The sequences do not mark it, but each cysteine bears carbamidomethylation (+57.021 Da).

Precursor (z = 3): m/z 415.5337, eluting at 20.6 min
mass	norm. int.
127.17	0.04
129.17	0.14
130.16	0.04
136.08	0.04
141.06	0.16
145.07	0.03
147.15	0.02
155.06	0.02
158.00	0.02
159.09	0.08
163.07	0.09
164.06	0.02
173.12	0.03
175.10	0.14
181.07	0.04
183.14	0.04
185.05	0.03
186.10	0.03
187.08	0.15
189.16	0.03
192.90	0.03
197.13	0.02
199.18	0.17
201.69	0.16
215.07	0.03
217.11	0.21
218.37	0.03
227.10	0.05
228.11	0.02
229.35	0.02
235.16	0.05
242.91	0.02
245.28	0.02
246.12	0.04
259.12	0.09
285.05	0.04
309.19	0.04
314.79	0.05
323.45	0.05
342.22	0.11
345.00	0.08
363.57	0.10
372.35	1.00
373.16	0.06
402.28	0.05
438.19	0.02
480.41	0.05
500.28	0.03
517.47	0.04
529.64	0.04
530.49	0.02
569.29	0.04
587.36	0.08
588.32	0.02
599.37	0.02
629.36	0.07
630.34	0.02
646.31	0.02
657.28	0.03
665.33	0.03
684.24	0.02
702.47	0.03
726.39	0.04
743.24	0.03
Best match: ADVTDPEDARR - 0.99
PTMs: none
Molecular formula: C49H81N17O21
Theoretical neutral mass: 1243.5793 Da
Precursor mass error: -0.0 ppm
Backbone bonds with an ion: 6 of 10
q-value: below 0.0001
Species: Mycolicibacterium smegmatis
Neutral mass: 1243.579 Da
Residues whose order the peaks leave open: A1-D2, V3-D5, A9-R10
Peak annotations: 372.35 -> y6++, 201.69 -> y3++, 187.08 -> b2, 175.10 -> y1, 259.12 -> y4++, 159.09 -> a2, 402.28 -> y3, 646.31 -> y5, 599.37 -> b6

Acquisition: Source species: Mycolicibacterium smegmatis. Conditions of this sample: material: whole cells; medium: Middlebrook 7H9; time: mid-exponential phase (OD600 0.8); genotype: nagA deletion mutant. enzyme=trypsin. Acquired on Orbitrap Fusion. Low-resolution MS/MS; allow 0.5 m/z on fragment masses.